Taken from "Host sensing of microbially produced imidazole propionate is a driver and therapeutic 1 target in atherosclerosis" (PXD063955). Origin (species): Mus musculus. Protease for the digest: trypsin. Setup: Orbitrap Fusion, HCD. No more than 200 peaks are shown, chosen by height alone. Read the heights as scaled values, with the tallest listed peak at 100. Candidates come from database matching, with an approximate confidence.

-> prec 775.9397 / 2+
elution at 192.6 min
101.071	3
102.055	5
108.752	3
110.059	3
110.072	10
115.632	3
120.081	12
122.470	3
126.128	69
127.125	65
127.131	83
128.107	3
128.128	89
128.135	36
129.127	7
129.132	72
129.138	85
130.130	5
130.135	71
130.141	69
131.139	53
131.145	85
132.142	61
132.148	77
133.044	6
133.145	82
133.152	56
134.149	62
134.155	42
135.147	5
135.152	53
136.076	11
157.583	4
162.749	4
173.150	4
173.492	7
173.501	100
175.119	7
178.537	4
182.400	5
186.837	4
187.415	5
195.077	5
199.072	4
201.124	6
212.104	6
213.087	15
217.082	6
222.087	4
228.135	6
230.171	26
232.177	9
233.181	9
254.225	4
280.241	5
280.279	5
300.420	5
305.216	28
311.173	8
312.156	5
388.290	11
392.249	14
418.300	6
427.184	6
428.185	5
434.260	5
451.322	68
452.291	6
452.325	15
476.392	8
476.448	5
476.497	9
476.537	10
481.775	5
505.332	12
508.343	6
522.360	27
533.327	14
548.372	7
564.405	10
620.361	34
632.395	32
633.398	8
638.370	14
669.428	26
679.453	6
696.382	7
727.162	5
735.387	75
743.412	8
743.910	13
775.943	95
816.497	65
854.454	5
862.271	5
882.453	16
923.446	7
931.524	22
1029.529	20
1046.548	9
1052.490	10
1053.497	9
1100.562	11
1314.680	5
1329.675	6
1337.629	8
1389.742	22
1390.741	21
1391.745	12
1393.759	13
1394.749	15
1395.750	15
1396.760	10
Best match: (tmtpro)-SLDN(deam)FFAK(tmtpro)
Confidence: confident, 99%
Mods: a TMTpro tag on the N-terminus, deamidation on N4 and a TMTpro tag on K8; Molecular formula: C60[13C]14H113N11[15N]4O20; Backbone bonds with an ion: 7 of 7; From protein: Protein CDV3 (Cdv3, Q4VAA2); Location: 8-15; Organism: Mus musculus; Neutral mass: 1549.865 Da; Residues whose order the peaks leave open: none
Peak assignments:
mz,ion
775.943,parent 2+
128.128,tag reporter
129.138,tag reporter
131.145,tag reporter
127.131,tag reporter
133.145,tag reporter
132.148,tag reporter
735.387,b4
129.132,tag reporter
130.135,tag reporter
126.128,tag reporter
130.141,tag reporter
451.322,y1
816.497,y4
127.125,tag reporter
134.149,tag reporter
132.142,tag reporter
133.152,tag reporter
131.139,tag reporter
135.152,tag reporter
134.155,tag reporter
128.135,tag reporter
620.361,b3
305.216,intact tag
522.360,y2
669.428,y3
931.524,y5
1029.529,b6
882.453,b5
452.325,y1 isotope
392.249,b1
505.332,b2
120.081,immonium F
1100.562,b7
1046.548,y6
129.127,tag reporter
135.147,tag reporter
130.130,tag reporter